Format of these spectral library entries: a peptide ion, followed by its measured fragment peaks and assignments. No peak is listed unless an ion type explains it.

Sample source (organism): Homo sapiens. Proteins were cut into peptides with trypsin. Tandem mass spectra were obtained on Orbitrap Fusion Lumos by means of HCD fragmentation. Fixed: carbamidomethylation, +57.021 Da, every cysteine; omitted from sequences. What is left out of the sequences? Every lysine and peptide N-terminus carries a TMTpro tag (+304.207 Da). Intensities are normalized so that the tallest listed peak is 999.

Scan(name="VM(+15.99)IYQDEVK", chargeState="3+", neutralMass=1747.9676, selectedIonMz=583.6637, ions=[
    (136.076, 828, "Y immonium"),
    (217.081, 37, "int DE-CO"),
    (227.066, 55, "int DE-H2O"),
    (244.093, 94, "int QD"),
    (245.077, 76, "int DE"),
    (292.129, 80, "int YQ"),
    (305.214, 93, "whole tag"),
    (355.124, 29, "int QDE-H2O"),
    (373.135, 39, "int QDE"),
    (376.288, 42, "a1"),
    (404.283, 373, "b1"),
    (407.156, 75, "int YQD"),
    (451.320, 999, "y1"),
    (452.757, 35, "y5-H2O++"),
    (487.320, 115, "b2-CH4SO"),
    (550.388, 421, "y2"),
    (551.318, 784, "b2"),
    (600.404, 113, "b3-CH4SO"),
    (636.407, 178, "a3"),
    (661.420, 59, "y3-H2O"),
    (664.402, 847, "b3"),
    (679.431, 167, "y3"),
    (763.467, 59, "b4-CH4SO"),
    (794.458, 225, "y4"),
    (799.470, 45, "a4"),
    (827.465, 222, "b4"),
    (904.505, 30, "y5-H2O"),
    (905.491, 80, "y5-NH3"),
    (922.515, 70, "y5"),
    (955.524, 40, "b5"),
    (1070.550, 33, "b6")
])
Est. probability: 99%

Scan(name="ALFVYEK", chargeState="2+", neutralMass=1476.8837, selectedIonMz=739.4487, ions=[
    (136.076, 42, "Y immonium"),
    (305.214, 316, "whole tag"),
    (348.256, 215, "a1"),
    (360.228, 40, "int LFV"),
    (376.251, 877, "b1"),
    (451.320, 582, "y1"),
    (461.341, 99, "a2"),
    (489.336, 699, "b2"),
    (562.352, 54, "y2-H2O"),
    (580.362, 440, "y2"),
    (608.410, 174, "a3"),
    (636.404, 999, "b3"),
    (707.478, 142, "a4"),
    (730.444, 62, "prec-H2O++"),
    (735.473, 972, "b4"),
    (743.426, 904, "y3"),
    (842.494, 442, "y4"),
    (870.541, 97, "a5"),
    (898.536, 403, "b5"),
    (989.563, 482, "y5"),
    (999.582, 47, "a6"),
    (1027.578, 389, "b6"),
    (1102.647, 317, "y6")
])
Est. probability: 99%

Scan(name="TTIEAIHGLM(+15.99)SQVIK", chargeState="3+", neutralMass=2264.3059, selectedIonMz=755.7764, ions=[
    (110.071, 406, "H immonium"),
    (195.087, 99, "int HG"),
    (305.214, 116, "whole tag"),
    (308.171, 74, "int IHG"),
    (451.320, 999, "y1"),
    (507.310, 89, "b2"),
    (535.812, 252, "b7++"),
    (564.323, 679, "b8++"),
    (564.404, 653, "y2"),
    (620.394, 148, "b3"),
    (620.865, 251, "b9++"),
    (634.886, 96, "y9-CH4SO++"),
    (663.473, 286, "y3"),
    (666.885, 125, "y9++"),
    (667.386, 163, "y9++ M+1"),
    (694.382, 118, "b10++"),
    (694.885, 141, "b10++ M+1"),
    (734.444, 136, "prec-CH4SO+++"),
    (749.436, 321, "b4"),
    (750.106, 83, "prec-NH3+++"),
    (791.532, 134, "y4"),
    (820.474, 837, "b5"),
    (878.563, 294, "y5"),
    (933.558, 803, "b6"),
    (961.600, 220, "y6-CH4SO"),
    (1070.616, 127, "b7"),
    (1131.706, 217, "y8-CH4SO"),
    (1195.703, 106, "y8")
])
Est. probability: 99%